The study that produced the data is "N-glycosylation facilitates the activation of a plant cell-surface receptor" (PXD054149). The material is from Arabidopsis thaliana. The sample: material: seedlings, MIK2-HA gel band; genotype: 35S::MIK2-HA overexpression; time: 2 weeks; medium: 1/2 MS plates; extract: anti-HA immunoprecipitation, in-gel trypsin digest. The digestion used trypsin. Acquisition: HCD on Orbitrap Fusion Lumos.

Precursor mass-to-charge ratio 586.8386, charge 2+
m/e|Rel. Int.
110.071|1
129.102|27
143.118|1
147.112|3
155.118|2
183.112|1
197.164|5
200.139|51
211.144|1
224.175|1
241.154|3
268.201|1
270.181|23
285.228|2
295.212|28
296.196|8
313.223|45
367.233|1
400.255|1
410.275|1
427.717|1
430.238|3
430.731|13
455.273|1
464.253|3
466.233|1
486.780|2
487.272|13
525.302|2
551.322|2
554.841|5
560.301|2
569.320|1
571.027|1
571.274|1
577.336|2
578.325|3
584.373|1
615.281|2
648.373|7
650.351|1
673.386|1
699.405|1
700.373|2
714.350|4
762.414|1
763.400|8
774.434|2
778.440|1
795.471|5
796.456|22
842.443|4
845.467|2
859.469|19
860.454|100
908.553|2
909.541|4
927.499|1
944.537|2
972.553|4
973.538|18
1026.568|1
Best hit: AKLPN[+0.9840]AIM[+15.9949]AVK
How sure: 99%
Chemical formula: C52H93N13O15S; Precursor mass error: -0.7 ppm; Share of listed intensity explained: 79%; Cleavages seen: 9 of 10
Explained peaks:
ion	m/z
y_1-H2O	129.102
y_1	147.112
b_2-NH3	183.112
b_2	200.139
internal LP	211.144
a_3	285.228
b_3-H2O	295.212
b_3-NH3	296.196
b_3	313.223
y_4-CH4SO	400.255
b_4	410.275
y_8++	430.731
y_9-CH4SO++	455.273
y_4	464.253
y_9++	487.272
b_5	525.302
y_10++	551.322
parent-CH4SO++	554.841
y_5	577.336
parent-NH3++	578.325
y_6-CH4SO	584.373
internal PN[+0.9840]AIM[+15.9949]A	615.281
y_6	648.373
y_7-CH4SO	699.405
y_7	763.400
y_8-CH4SO	796.456
y_8	860.454
y_9-CH4SO	909.541
b_9	927.499
y_9	973.538
b_10	1026.568